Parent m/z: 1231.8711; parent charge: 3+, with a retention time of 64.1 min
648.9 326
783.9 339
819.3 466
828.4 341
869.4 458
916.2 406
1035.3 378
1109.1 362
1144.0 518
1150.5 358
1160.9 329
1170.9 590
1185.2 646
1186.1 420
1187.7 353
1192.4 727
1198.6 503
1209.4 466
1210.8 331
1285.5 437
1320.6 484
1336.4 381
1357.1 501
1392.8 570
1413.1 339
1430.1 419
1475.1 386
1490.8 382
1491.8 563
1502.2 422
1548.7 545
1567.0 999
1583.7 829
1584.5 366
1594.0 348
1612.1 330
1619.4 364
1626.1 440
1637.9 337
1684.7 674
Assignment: TPQNSADC(mmts)TYNLSSTLTLTSTQYNSHKEYTC(triox)K
Assignment confidence: 35%
Observed mass: 3692.591 Da
Peak annotations: 819.3 = y6; 1320.6 = y10; 1170.9 = y20^2+; 1490.8 = y25^2+; 1548.7 = y26^2+; 1583.7 = y27^2+; 1684.7 = y29^2+; 1187.7 = b22^2+; 1502.2 = b27^2+; 1567.0 = b28^2+

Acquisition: The study covers Caenorhabditis elegans and Homo sapiens. The peptides result from digestion with trypsin. Precursors were fragmented using CID. Fragment tolerance: 0.5 m/z.